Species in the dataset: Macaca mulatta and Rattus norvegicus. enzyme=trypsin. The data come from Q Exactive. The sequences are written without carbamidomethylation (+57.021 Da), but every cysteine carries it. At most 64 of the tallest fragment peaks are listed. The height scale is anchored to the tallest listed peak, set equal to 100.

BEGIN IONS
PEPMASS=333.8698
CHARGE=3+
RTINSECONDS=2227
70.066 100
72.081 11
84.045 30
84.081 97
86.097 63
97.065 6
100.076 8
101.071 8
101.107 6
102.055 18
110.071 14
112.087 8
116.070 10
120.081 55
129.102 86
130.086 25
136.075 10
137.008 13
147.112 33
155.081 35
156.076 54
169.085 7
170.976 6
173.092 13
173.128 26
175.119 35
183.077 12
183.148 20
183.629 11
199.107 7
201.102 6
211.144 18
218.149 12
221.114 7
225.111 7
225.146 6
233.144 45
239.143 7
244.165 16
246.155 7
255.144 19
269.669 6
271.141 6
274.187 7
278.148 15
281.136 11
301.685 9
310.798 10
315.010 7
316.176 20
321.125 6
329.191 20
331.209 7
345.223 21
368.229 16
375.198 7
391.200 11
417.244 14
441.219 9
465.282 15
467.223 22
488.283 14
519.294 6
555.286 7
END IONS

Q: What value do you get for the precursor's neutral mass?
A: 998.588 Da [(m/z − 1.00728) × 3].

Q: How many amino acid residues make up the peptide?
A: 10 residues long.

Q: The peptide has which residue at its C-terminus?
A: It is lysine (K).

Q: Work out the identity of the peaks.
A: 147.112 -> y1, 218.149 -> y2, 417.244 -> y4, 488.283 -> y5, 129.102 -> b2 2+, 130.086 -> y1-NH3, 101.107 -> a1, 271.141 -> int AAQ, 70.066 -> imm(P), 84.045 -> imm(Q-NH3), 84.081 -> imm(K-NH3), 101.071 -> imm(Q)

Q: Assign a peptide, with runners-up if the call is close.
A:
* KKGPTAAQAK: 99%

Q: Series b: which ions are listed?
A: b2.

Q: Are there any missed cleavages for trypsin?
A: Missed sites: 2, after K1 and K2.